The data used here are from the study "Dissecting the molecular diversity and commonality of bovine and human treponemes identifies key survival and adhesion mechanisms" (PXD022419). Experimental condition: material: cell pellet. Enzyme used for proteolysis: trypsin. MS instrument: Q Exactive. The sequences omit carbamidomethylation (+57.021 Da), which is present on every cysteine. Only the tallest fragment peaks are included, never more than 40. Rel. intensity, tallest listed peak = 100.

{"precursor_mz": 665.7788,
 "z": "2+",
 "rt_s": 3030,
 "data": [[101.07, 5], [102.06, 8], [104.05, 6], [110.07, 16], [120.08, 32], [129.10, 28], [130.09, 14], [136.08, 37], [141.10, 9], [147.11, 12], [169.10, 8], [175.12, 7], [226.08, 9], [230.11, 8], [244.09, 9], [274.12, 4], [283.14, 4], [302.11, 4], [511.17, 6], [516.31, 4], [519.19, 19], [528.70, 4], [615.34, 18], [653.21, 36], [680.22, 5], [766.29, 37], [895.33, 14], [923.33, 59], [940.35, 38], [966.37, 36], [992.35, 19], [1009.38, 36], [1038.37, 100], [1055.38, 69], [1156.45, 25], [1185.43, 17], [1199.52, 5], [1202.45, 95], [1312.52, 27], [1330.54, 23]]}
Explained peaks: 923.33 -> b7 | 136.08 -> Imm-Y | 120.08 -> Imm-F | 129.10 -> y1-18 | 1330.54 -> prec | 895.33 -> a7 | 130.09 -> y1-17 | 147.11 -> y1 | 104.05 -> Imm-M | 101.07 -> Imm-Q | 1199.52 -> y9
Proposed peptides: {"MGYQYIENFK with a calcium ion in place of two protons (+37.947 Da); the site is not settled": "35%"}
Precursor neutral mass: 1329.543 Da